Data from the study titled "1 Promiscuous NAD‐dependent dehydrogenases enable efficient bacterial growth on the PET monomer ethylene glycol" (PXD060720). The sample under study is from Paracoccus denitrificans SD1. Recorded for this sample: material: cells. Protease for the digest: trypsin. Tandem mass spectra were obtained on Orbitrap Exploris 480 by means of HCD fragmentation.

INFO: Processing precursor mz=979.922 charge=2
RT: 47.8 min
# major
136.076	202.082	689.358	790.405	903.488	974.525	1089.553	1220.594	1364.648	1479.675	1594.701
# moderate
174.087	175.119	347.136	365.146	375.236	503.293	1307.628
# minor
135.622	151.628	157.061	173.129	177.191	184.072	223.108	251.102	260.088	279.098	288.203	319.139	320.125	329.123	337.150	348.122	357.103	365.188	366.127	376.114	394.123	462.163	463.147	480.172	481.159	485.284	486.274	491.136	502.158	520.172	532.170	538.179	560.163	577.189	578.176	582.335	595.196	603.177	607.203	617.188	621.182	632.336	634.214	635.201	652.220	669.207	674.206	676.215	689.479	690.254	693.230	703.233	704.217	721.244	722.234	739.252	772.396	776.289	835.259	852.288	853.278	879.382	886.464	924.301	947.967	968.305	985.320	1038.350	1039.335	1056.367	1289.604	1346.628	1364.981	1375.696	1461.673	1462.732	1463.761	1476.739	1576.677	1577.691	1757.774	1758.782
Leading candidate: NSYDDGSMDALTGEQSIR
P(correct): 99%
Modified residues: none | Elemental formula: C78H123N23O34S | Theoretical neutral mass: 1957.8323 Da | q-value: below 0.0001 | Organism: Paracoccus denitrificans | Precursor neutral mass: 1957.829 Da
Labelled peaks: 175.119: y1 +R, 288.203: y2 +I, 375.236: y3 +S, 503.293: y4 +Q, 632.336: y5 +E, 689.358: y6 +G, 790.405: y7 +T, 903.488: y8 +L, 974.525: y9 +A, 1089.553: y10 +D, 1220.594: y11 +M, 1307.628: y12 +S, 1364.648: y13 +G, 1479.675: y14 +D, 1594.701: y15 +D, 1757.774: y16 +Y, 879.382: y16²⁺, 202.082: b2 +NS, 365.146: b3 +Y, 480.172: b4 +D, 595.196: b5 +D, 652.220: b6 +G, 739.252: b7 +S, 985.320: b9 +MD, 485.284: y4-H2O, 772.396: y7-H2O, 886.464: y8-NH3, 1289.604: y12-H2O, 1346.628: y13-H2O, 1461.673: y14-H2O, 1576.677: y15-H2O, 184.072: b2-H2O, 347.136: b3-H2O, 348.122: b3-NH3, 462.163: b4-H2O, 463.147: b4-NH3, 577.189: b5-H2O, 578.176: b5-NH3, 634.214: b6-H2O, 721.244: b7-H2O, 852.288: b8-H2O, 1038.350: b10-H2O, 1039.335: b10-NH3, 174.087: a2, 337.150: a3, 223.108: internal SY-CO, 251.102: internal SY, 260.088: internal DGS, 279.098: internal YD, 366.127: internal SYD, 394.123: internal YDD, 481.159: internal SYDD, 136.076: immonium Y, 1577.691: y15-H2O iso1, 1758.782: y16 iso1